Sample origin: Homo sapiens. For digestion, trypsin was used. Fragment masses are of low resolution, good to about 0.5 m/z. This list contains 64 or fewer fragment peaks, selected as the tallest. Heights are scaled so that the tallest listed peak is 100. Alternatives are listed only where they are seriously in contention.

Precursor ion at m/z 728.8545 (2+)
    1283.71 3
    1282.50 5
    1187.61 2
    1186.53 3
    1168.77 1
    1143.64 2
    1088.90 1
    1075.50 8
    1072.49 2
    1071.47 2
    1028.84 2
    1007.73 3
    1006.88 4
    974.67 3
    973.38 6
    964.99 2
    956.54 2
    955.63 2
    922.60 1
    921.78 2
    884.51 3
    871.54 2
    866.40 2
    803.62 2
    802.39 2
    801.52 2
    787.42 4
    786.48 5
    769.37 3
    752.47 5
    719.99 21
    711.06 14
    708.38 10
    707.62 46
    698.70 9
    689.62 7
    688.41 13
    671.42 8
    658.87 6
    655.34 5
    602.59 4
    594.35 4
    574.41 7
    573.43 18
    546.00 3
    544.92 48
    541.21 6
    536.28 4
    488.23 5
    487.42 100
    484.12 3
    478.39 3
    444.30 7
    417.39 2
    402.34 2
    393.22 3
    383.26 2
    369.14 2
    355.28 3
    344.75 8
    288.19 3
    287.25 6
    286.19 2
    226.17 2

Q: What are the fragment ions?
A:
444.30 → y3
573.43 → y4
688.41 → y5
402.34 → y6++
973.38 → y8
487.42 → y8++
544.92 → y9++
658.87 → y11++
369.14 → b3
484.12 → b4
541.21 → b5
769.37 → b7
884.51 → b8
1282.50 → b11
671.42 → y5-NH3
786.48 → y6-NH3
956.54 → y8-NH3
1186.53 → y10-NH3
719.99 → precursor-H2O++
574.41 → y4 iso1
1187.61 → y10-NH3 iso1

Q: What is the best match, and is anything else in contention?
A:
  [Delta:H(2)C(2)]-NLDDGIDDERLR 0.90